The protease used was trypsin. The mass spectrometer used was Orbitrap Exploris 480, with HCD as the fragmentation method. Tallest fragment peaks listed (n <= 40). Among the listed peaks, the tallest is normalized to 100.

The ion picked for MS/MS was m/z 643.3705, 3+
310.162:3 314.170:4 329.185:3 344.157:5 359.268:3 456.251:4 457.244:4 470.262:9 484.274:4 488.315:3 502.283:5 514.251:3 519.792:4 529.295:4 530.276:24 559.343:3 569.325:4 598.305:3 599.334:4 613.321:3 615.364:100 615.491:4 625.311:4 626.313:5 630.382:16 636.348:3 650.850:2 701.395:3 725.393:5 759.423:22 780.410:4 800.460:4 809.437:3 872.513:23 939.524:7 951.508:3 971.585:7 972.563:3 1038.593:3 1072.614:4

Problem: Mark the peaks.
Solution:
314.170: internal LEA
329.185: internal QLS
359.268: y(3)
456.251: b(4)
488.315: y(4)
559.343: y(5)
569.325: b(5)
630.382: y(6)
725.393: b(7)-H2O
759.423: y(7)
872.513: y(8)
939.524: b(9)-H2O
971.585: y(9)
1038.593: b(10)-H2O
1072.614: y(10)

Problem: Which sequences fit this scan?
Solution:
1) IVDQLSSLTVLEAAELVK, near certain, 99%

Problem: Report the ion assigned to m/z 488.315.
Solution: m/z 488.315 is assigned as y(4), that is, the last 4 residues (ELVK), charge 1+.

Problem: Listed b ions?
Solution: b4 and b5.

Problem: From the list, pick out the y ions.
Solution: y3, y4, y5, y6, y7, y8, y9 and y10.

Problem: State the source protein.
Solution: Large ribosomal subunit protein bL12 (rplL, Q1D7U4), residues 7 to 24.